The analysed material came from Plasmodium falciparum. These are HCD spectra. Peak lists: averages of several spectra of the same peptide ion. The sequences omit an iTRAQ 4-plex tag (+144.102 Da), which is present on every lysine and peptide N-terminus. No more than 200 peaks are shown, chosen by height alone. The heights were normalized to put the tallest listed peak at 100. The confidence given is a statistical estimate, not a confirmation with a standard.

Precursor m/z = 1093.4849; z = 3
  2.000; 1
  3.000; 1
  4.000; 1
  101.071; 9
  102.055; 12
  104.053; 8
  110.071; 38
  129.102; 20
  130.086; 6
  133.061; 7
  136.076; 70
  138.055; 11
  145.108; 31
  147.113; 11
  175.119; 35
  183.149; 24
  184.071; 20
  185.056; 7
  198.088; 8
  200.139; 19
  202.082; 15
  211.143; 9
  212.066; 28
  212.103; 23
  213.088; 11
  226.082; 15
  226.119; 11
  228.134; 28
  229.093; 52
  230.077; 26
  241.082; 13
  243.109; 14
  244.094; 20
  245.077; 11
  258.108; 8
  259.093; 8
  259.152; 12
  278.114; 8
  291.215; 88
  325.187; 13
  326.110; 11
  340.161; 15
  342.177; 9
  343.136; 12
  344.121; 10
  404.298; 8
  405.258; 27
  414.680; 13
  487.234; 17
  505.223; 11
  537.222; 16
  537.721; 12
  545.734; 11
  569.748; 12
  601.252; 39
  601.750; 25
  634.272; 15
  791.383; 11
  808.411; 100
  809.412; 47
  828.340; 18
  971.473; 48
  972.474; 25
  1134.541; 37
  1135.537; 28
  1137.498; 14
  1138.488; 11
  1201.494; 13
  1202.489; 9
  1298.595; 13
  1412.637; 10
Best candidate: NNNM[Oxidation]HGMNQPINNNNNYYYPNQFFR (prob. 0.90)
Chemical formula: C139[13C]3H200N43[15N]O43S2
Monoisotopic mass: 3277.4328 Da
Order not fixed by the main ion series: H5-G6, M7-N8, P10-Y17, P20-F24
Assigned peaks: 101.071 [Imm-Q] | 104.053 [Imm-M] | 110.071 [Imm-H] | 136.076 [Imm-Y] | 145.108 [tag ion] | 175.119 [y1] | 183.149 [internal PI-28] | 200.139 [internal IN-28] | 211.143 [internal PI] | 212.103 [internal PN] | 226.119 [internal QP] | 228.134 [internal IN] | 229.093 [internal NN] | 243.109 [internal NQ] | 259.152 [b1] | 278.114 [internal NY] | 325.187 [internal PIN] | 340.161 [internal NQP] | 342.177 [internal INN] | 343.136 [internal NNN] | 414.680 [b6^2] | 487.234 [b3] | 537.222 [b8^2] | 537.721 [b8^2 13C] | 601.252 [b9^2] | 601.750 [b9^2 13C] | 634.272 [b4] | 791.383 [y6-17] | 808.411 [y6] | 809.412 [y6 13C] | 971.473 [y7] | 972.474 [y7 13C] | 1134.541 [y8] | 1135.537 [y8 13C] | 1137.498 [b9-64] | 1138.488 [b9-64 13C] | 1201.494 [b9] | 1202.489 [b9 13C]